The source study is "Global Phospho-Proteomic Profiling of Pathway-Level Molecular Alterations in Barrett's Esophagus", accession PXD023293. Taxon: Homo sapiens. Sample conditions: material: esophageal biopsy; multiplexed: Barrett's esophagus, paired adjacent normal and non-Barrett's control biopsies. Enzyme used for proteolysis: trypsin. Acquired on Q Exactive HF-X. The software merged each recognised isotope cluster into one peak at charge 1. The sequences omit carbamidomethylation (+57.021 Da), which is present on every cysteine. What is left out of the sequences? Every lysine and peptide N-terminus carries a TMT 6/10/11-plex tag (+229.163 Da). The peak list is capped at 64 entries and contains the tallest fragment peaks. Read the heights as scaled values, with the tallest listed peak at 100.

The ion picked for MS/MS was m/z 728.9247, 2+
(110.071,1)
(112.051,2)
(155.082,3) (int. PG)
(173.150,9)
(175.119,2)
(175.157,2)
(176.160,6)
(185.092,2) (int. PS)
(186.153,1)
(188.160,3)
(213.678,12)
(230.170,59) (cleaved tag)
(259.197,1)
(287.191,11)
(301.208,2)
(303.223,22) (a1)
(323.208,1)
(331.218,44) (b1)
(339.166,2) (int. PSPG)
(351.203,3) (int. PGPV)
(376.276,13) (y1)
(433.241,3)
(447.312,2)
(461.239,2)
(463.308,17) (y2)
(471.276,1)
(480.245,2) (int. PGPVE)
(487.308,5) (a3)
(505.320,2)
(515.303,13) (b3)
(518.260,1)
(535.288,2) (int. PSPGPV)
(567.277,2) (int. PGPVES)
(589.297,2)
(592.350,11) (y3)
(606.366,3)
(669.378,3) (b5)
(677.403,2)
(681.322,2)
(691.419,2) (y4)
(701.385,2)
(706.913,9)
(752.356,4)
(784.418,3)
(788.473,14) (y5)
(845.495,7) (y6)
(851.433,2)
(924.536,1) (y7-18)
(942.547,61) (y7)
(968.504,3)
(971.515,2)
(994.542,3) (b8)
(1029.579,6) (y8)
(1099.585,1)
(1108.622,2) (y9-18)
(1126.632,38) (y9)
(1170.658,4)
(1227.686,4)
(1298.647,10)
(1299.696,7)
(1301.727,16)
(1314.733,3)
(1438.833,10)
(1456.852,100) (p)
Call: TPSPGPVESK (very high, 99%)
Formula: C59[13C]8H111N13[15N]2O20; Cleavages seen: 9 of 9; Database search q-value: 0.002; From protein: Protein FAM83B (FAM83B, Q5T0W9); Organism: Homo sapiens; Order not shown by the fragments: none